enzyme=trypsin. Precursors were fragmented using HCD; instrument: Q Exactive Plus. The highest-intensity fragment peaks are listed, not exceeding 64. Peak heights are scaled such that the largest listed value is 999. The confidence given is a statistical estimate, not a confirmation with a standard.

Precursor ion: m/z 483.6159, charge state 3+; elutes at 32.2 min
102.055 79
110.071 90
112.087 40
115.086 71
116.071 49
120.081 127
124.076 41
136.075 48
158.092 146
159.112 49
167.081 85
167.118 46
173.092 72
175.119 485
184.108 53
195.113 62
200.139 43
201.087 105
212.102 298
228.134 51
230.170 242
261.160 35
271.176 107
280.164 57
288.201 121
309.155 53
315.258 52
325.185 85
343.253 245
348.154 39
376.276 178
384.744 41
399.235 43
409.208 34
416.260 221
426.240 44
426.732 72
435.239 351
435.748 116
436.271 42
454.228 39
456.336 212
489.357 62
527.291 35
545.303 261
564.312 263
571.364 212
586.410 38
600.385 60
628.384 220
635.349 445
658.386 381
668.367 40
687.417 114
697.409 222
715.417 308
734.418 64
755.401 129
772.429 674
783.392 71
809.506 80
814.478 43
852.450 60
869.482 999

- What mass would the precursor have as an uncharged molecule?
  1447.826 Da; that is (m/z − 1.00728) times 3.

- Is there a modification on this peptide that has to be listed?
  Yes, this peptide carries a TMT 6/10/11-plex tag on the N-terminus and deamidation on N3.

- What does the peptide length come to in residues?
  It has 11 residues.

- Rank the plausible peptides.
  [+229.1629]-LLN[+0.9840]GSVAEFLR (high)

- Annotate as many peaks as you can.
  102.055 (E immonium), 112.087 (R-NH3 immonium), 120.081 (F immonium), 158.092 (y1-NH3), 175.119 (y1), 230.170 (cleaved tag), 271.176 (y2-NH3), 288.201 (y2), 315.258 (a1), 343.253 (b1), 348.154 (int AEF), 456.336 (b2), 564.312 (y4), 571.364 (b3), 628.384 (b4), 635.349 (y5), 687.417 (a5), 697.409 (b5-H2O), 715.417 (b5), 734.418 (y6), 814.478 (b6)

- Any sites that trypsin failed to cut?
  Missed cleavages: none.